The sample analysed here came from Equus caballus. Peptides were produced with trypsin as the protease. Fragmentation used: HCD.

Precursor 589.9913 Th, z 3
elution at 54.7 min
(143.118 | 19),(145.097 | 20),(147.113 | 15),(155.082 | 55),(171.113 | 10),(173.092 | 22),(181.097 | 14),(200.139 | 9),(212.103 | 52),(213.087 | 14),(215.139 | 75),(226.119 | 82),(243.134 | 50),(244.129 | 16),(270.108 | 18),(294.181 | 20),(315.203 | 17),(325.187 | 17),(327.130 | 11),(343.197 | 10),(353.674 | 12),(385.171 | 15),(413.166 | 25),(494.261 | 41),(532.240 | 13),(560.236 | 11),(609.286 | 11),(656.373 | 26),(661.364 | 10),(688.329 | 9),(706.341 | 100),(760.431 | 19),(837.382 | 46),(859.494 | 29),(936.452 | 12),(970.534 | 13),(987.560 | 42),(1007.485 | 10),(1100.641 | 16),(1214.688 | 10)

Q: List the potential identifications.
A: LEVDPNIQVVRTQEK
Est. probability: 0.99

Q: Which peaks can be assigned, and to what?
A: y1+ (147.113) | a2+ (215.139) | b2+ (243.134) | y4-H2O++ (244.129) | int. PNI (325.187) | int. DPN (327.130) | y11++ (656.373) | y5+ (661.364) | y6+ (760.431) | y7+ (859.494) | y8-NH3+ (970.534) | y8+ (987.560) | y9+ (1100.641) | y10+ (1214.688)

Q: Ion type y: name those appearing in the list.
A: y1, y5, y6, y7, y8, y9, y10 and y11.